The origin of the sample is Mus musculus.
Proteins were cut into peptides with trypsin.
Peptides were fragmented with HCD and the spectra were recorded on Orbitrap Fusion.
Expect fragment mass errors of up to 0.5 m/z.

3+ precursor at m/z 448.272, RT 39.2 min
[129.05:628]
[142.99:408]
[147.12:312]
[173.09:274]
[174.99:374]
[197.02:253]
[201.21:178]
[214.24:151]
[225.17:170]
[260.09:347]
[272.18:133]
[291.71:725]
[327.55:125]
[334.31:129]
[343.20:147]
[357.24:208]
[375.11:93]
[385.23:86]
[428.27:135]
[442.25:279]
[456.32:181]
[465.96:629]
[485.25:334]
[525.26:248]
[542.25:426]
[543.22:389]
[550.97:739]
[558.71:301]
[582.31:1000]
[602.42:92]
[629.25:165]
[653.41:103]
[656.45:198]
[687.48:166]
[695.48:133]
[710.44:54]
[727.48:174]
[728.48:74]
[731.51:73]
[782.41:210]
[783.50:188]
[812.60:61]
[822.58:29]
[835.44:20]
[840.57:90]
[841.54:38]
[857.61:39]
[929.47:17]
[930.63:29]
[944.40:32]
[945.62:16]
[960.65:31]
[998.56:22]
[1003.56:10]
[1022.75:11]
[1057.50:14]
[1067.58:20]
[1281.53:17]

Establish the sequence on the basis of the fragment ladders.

Precursor m/z 448.272 at 3+ works out to 1341.794 Da neutral mass.

y ladder, starting at 19.018 for water plus a proton, read from the C-terminus:
y1 147.12: +128.10 = K/Q
y2 260.09: +112.97 = L/I
y3 375.11: +115.02 = D
y(n) 687.48: +312.37 = tentatively R + R
Remaining mass between the last y ion and MH+: 655.32 = an open gap

Start at 1.007 (a proton) and follow the b series from the N-terminus:
b2 272.18: +271.17 = possibly D + R
b3 343.20: +71.02 = A
b4 456.32: +113.12 = L/I
b6 656.45: +200.13 = possibly A + E, or C + P, or L/I + S, or T + V
b7 727.48: +71.03 = A
b8 840.57: +113.09 = L/I

Joining the ladders at b 840.57 and y 375.11: 128.13 = K/Q

Result: [gap 271.17]AL[gap 200.13]AL(K/Q)DL(K/Q), incomplete where a mass is shown. Read L as L or I.

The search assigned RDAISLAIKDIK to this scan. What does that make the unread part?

- RD: calculated 271.128, observed 271.17
- SL: calculated 200.116, observed 200.13
The whole peptide comes to 1341.798 Da, against 1341.794 measured.

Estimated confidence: 0.99
What each peak is: 129.05 -> a1 or y1-H2O | 542.25 -> b10 2+ | 260.09 -> y2 | 485.25 -> b9 2+ | 147.12 -> y1 | 442.25 -> precursor-H2O 3+ | 525.26 -> b5-H2O | 357.24 -> y3-H2O | 656.45 -> b6 | 456.32 -> b4 | 727.48 -> b7 | 687.48 -> y6 | 343.20 -> b3 | 428.27 -> a4 | 272.18 -> b2 | 334.31 -> y9 3+ | 375.11 -> y3 | 840.57 -> b8 | 728.48 -> b7 M+1 | 710.44 -> b7-NH3 | 841.54 -> b8 M+1 | 822.58 -> b8-H2O